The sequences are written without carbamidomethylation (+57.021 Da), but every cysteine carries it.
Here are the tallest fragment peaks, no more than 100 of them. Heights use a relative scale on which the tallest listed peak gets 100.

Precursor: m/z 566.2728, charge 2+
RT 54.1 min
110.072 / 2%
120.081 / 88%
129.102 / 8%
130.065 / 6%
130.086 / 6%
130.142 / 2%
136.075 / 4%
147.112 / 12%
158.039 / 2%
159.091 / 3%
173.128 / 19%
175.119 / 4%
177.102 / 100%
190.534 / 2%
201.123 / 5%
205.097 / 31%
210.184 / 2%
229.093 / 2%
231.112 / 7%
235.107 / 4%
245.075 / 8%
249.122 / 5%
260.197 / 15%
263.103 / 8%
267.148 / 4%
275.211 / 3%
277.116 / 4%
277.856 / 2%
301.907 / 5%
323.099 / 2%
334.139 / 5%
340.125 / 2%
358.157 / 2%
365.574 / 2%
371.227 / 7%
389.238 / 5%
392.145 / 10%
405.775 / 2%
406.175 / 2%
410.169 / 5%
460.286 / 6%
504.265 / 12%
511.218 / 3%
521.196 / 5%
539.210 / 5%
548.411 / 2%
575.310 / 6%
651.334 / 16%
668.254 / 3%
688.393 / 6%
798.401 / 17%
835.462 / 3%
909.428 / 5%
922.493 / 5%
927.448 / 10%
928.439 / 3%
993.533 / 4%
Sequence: GFEFFDEIK (prob. 99%)
Molecular formula: C55H74N10O16
Calculated monoisotopic mass: 1130.5284 Da
Explained intensity: 75%
Measured neutral mass: 1130.531 Da
Assignments: 147.112 = y1 | 260.197 = y2 | 389.238 = y3 | 504.265 = y4 | 651.334 = y5 | 798.401 = y6 | 927.448 = y7 | 205.097 = b2 | 334.139 = b3 | 129.102 = y1-18 | 130.086 = y1-17 | 371.227 = y3-18 | 909.428 = y7-18 | 177.102 = a2 | 235.107 = internal FD-28 | 245.075 = internal DE | 249.122 = internal FE-28 | 263.103 = internal FD | 277.116 = internal FE | 358.157 = internal DEI | 392.145 = internal FDE | 410.169 = internal FFD | 539.210 = internal EFFD | 120.081 = F immonium

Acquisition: Digestion of the proteins employed trypsin. Acquisition: HCD on Q Exactive.